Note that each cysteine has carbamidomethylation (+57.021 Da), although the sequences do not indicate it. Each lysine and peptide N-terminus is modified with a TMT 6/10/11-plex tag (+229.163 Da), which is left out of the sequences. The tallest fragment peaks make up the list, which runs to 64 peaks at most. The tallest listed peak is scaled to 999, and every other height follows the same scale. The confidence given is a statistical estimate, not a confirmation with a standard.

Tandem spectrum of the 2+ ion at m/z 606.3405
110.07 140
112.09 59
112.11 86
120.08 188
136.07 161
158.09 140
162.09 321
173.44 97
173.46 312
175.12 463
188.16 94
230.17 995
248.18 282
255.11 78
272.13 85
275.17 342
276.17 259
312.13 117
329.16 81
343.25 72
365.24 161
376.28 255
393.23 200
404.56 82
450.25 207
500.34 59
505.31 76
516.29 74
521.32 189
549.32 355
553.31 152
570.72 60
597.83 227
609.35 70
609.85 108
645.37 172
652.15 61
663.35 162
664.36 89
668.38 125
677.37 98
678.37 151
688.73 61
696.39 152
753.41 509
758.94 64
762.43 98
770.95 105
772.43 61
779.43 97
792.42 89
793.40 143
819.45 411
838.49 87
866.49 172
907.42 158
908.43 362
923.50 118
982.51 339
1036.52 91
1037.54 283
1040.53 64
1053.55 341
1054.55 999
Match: YGVFGLGNR 99%
Modifications: only the fixed ones; Calculated mass: 1210.6661 Da; Precursor mass error: +0.2 ppm; Cleavages seen: 8 of 8; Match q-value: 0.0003; Observed mass: 1210.666 Da; Order taken from the database: none
Assigned peaks:
ion	m/z
y1	175.12
y5	516.29
y6	663.35
y7	762.43
y8	819.45
b1	393.23
b2	450.25
b3	549.32
b4	696.39
b5	753.41
b6	866.49
b7	923.50
y1-NH3	158.09
y2-NH3	272.13
y3-NH3	329.16
b4-H2O	678.37
a1	365.24
a3	521.32
a6	838.49
precursor-NH3(2+)	597.83
R-NH3 immonium	112.09
F immonium	120.08
Y immonium	136.07
intact tag	230.17

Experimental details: Species of origin: Arabidopsis thaliana. Experimental condition: material: seedling. The digest was prepared with trypsin. Mass spectrometer: Q Exactive. Fragmentation method: HCD.